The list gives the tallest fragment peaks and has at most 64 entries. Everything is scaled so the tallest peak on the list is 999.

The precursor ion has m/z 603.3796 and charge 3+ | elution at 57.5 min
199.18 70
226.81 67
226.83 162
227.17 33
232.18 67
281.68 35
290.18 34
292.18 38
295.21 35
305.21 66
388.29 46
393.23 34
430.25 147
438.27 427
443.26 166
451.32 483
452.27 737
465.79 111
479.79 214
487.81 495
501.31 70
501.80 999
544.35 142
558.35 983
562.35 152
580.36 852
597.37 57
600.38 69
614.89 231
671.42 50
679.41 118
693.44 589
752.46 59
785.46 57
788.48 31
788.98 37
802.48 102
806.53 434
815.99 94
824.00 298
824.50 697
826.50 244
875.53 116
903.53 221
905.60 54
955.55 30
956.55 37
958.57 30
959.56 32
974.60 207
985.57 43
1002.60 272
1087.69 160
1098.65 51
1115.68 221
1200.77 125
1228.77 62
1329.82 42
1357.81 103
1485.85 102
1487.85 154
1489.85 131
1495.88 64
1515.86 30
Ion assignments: y1 +K(+304.21) at 451.32, y2 +E at 580.36, y3 +I at 693.44, y4 +L at 806.53, y5 +V at 905.60, b5 at 802.48, b6 +T at 903.53, b6^2 at 452.27, b7 +V at 1002.60, b7^2 at 501.80, b8 +L at 1115.68, b8^2 at 558.35, b9 +I at 1228.77, b9^2 at 614.89, b10 +E at 1357.81, b10^2 at 679.41, y2-18 at 562.35, y2-18^2 at 281.68, b2-17 at 501.31, b3-17 at 600.38, b4-17 at 671.42, b5-17 at 785.46, b5-17^2 at 393.23, b6-18^2 at 443.26, b7-17 at 985.57, b8-17 at 1098.65, a6 at 875.53, a7 at 974.60, a8 at 1087.69, a9 at 1200.77, a10 at 1329.82, p-18^3 at 597.37, int. LI-28 at 199.18, int. LI at 227.17, cleaved tag at 305.21
Top hit: (+304.21)-RGVANTVLIEK(+304.21) (99%)
Modifications: a TMTpro tag on the N-terminus and a TMTpro tag on K11 | Elemental formula: C68[13C]14H144N18[15N]4O22 | Calculated monoisotopic mass: 1807.1177 Da | Mass error: -0.4 ppm | Matched intensity: 67% | Bond coverage: 6 of 10 | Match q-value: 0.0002 | Measured neutral mass: 1807.117 Da | Residues the ladder does not order: R1-N5

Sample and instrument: Digestion of the proteins employed trypsin. Instrument for these spectra: Orbitrap Fusion Lumos.